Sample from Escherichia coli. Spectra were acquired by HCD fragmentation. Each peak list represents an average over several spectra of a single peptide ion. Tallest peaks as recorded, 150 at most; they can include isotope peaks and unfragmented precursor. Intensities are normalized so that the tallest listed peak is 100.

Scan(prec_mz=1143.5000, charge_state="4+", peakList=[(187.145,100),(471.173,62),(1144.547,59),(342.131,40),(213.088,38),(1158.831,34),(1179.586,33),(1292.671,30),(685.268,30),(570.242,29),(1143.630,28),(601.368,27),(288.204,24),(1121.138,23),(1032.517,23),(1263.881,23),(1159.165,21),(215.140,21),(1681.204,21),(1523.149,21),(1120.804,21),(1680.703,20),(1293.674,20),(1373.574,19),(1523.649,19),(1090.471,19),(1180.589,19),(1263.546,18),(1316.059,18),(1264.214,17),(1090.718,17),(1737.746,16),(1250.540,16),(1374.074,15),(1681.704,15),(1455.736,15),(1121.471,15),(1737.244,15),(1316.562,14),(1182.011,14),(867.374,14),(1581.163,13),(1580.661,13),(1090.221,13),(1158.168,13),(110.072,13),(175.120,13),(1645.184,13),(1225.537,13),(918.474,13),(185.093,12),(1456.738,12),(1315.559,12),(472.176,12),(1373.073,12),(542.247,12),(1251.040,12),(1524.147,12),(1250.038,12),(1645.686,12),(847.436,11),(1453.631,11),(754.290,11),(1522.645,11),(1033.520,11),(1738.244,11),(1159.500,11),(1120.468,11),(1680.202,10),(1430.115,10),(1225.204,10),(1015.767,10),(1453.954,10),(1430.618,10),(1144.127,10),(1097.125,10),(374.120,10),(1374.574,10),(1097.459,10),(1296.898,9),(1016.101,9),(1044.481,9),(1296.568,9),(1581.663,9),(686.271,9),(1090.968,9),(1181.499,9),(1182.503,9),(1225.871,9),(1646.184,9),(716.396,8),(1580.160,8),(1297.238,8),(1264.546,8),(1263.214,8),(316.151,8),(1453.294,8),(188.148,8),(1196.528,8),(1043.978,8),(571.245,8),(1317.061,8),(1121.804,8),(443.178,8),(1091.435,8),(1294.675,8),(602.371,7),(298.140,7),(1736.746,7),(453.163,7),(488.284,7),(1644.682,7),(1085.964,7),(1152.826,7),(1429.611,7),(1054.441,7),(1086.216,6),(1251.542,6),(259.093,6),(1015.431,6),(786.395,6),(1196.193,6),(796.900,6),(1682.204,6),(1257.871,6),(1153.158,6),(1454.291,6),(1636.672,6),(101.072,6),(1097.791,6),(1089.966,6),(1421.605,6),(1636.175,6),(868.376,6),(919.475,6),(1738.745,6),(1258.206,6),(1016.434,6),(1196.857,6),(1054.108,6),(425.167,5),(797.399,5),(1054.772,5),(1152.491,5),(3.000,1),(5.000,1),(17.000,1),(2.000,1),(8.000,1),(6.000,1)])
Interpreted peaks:
* 175.120 = y1
* 288.204 = y2
* 488.284 = y4
* 601.368 = y5
* 716.396 = y6
* 847.436 = y7
* 918.474 = y8
* 1032.517 = y9
* 1179.586 = y10
* 1292.671 = y11
* 1455.736 = y12
* 796.900 = y13++
* 1043.978 = y17++
* 1181.499 = y19++
* 1250.038 = y20++
* 1315.559 = y21++
* 1373.073 = y22++
* 1429.611 = y23++
* 1522.645 = y25++
* 1015.431 = y25+++
* 1580.160 = y26++
* 1644.682 = y27++
* 1680.202 = y28++
* 1120.468 = y28+++
* 1736.746 = y29++
* 1158.168 = y29+++
* 1263.214 = y32+++
* 1089.966 = y37++++
* 215.140 = b2
* 1636.175 = y27-NH3++
* 187.145 = a2
* 185.093 = PD-CO internal
* 213.088 = PD internal
* 259.093 = EE internal
* 298.140 = DSI-H2O internal
* 316.151 = DSI internal
* 342.131 = PDE internal
* 374.120 = DEE internal
* 471.173 = PDEE internal
* 570.242 = PDEEV internal
* 685.268 = PDEEVD internal
* 110.072 = imm. H
* 188.148 = a2 M+1
* 472.176 = PDEE internal M+1
* 571.245 = PDEEV internal M+1
* 602.371 = y5 M+1
* 686.271 = PDEEVD internal M+1
* 797.399 = y13++ M+1
* 919.475 = y8 M+1
* 1015.767 = y25+++ M+1
* 1016.101 = y25+++ M+2
* 1016.434 = y25+++ M+3
* 1033.520 = y9 M+1
* 1044.481 = y17++ M+1
* 1090.221 = y37++++ M+1
* 1090.471 = y37++++ M+2
* 1090.718 = y37++++ M+3
* 1120.804 = y28+++ M+1
* 1121.138 = y28+++ M+2
* 1121.471 = y28+++ M+3
* 1180.589 = y10 M+1
* 1182.011 = y19++ M+1
* 1182.503 = y19++ M+2
* 1250.540 = y20++ M+1
* 1251.040 = y20++ M+2
* 1251.542 = y20++ M+3
* 1263.546 = y32+++ M+1
* 1263.881 = y32+++ M+2
* 1264.214 = y32+++ M+3
* 1293.674 = y11 M+1
* 1294.675 = y11 M+2
* 1316.059 = y21++ M+1
* 1316.562 = y21++ M+2
* 1317.061 = y21++ M+3
* 1373.574 = y22++ M+1
* 1374.074 = y22++ M+2
* 1374.574 = y22++ M+3
* 1430.115 = y23++ M+1
* 1430.618 = y23++ M+2
* 1456.738 = y12 M+1
* 1523.149 = y25++ M+1
* 1523.649 = y25++ M+2
* 1524.147 = y25++ M+3
* 1580.661 = y26++ M+1
* 1581.163 = y26++ M+2
* 1581.663 = y26++ M+3
* 1636.672 = y27-NH3++ M+1
* 1645.184 = y27++ M+1
* 1645.686 = y27++ M+2
* 1646.184 = y27++ M+3
* 1680.703 = y28++ M+1
* 1681.204 = y28++ M+2
* 1681.704 = y28++ M+3
* 1737.244 = y29++ M+1
* 1737.746 = y29++ M+2
* 1738.244 = y29++ M+3
Leading candidate: TLPDEEVDSILAEDGEIDMHC(cam)DYC(cam)GNHYLFNAMDIAEIR, probability 0.99
Mods: carbamidomethylation on C21 and carbamidomethylation on C24; Monoisotopic mass: 4569.9709 Da; Intensity explained: 75%; Backbone bonds with an ion: 25 of 38; Source protein: 33 kDa chaperonin (hslO, P0A6Y5); Taxon: Escherichia coli; Order not fixed by the main ion series: T1-L2, P3-V7, D8-I10, G15-E16, C21-D22, Y23-N26, A36-E37